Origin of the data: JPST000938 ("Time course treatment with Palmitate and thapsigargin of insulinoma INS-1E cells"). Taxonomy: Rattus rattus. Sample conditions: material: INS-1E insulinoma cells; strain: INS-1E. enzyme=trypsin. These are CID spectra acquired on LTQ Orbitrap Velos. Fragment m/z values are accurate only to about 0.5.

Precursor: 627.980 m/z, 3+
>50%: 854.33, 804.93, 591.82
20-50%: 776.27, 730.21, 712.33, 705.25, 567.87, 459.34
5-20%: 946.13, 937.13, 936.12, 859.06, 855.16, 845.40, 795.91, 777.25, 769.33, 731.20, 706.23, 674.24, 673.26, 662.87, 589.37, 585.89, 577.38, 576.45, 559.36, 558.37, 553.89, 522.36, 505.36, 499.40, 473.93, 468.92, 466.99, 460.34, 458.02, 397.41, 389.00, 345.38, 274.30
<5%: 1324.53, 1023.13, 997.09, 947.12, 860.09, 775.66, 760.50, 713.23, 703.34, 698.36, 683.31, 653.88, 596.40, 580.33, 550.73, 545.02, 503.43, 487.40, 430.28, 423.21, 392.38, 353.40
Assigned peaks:
mz,ion
274.30,y2+ +VR
345.38,y3+ +A
459.34,y4+ +N
673.26,y6+ +DV
730.21,y7+ +G
859.06,y8+ +E
430.28,y8++
946.13,y9+ +S
473.93,y9++
553.89,y10++ +C[+57.0215]
589.37,y11++ +A
505.36,b2+ +[+304.2054]-SL
705.25,b4+ +AE
776.27,b5+ +A
936.12,b6+ +C[+57.0215]
468.92,b6++
1324.53,b10+
662.87,b10++
712.33,b11++ +V
769.33,b12++ +N
804.93,b13++ +A
854.33,b14++ +V
567.87,b8-H2O++
703.34,b11-H2O++
795.91,b13-H2O++
845.40,b14-H2O++
558.37,y5+ or b3-H2O+
576.45,b3+ or b8++
460.34,y4+ isotope
674.24,y6+ isotope
706.23,b4+ isotope
731.20,y7+ isotope
777.25,b5+ isotope
860.09,y8+ isotope
937.13,b6+ isotope
947.12,y9+ isotope
Proposed peptide: [+304.2054]-SLAEAC[+57.0215]SEGDVNAVR [near certain]
Formula: C69[13C]7H128N23[15N]O29S
Calculated mass: 1880.9205 Da
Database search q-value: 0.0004
Source protein: Ankyrin repeat domain-containing protein 17 (Ankrd17, A0A8I6AAR9)
Residues: 222-236